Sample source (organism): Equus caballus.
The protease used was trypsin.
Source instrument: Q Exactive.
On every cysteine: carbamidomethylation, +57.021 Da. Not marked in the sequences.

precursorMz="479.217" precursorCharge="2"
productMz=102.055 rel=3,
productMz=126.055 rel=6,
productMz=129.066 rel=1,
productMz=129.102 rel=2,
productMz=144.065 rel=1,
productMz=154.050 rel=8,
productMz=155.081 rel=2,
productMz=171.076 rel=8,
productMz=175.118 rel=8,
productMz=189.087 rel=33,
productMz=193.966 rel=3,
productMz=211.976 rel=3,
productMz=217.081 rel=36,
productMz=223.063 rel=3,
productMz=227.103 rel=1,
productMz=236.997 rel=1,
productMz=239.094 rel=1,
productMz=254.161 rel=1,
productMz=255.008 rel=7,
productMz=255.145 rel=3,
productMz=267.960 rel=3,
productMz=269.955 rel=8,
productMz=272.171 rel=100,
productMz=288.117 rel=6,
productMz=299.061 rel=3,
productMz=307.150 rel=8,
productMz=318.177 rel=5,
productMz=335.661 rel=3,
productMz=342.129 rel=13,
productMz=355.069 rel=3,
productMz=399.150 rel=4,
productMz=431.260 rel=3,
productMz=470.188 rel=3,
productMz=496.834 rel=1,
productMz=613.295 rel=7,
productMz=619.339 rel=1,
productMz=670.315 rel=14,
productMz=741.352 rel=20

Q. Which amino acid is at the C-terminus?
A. Arginine, i.e. R.

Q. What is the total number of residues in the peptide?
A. It contains 9 residues.

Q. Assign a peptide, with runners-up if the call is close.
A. SEAGPEDPR (secure, 99%)

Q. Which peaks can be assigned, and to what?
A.
* 102.055 = imm E
* 129.066 = int. AG
* 155.081 = int. GP
* 175.118 = y1+
* 189.087 = a2+
* 217.081 = b2+
* 227.103 = int. PE
* 254.161 = y2-H2O+
* 255.145 = y2-NH3+
* 272.171 = y2+
* 288.117 = b3+
* 307.150 = y5++
* 335.661 = y6++
* 342.129 = int. PED
* 399.150 = int. GPED
* 613.295 = y5+
* 670.315 = y6+
* 741.352 = y7+

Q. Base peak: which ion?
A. The peak at m/z 272.171 is assigned to y2+, which represents the last 2 residues (PR), charge 1+.

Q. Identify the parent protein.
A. Fibrinogen alpha chain (FGA, A0A3Q2HTG2), residues 695 to 703.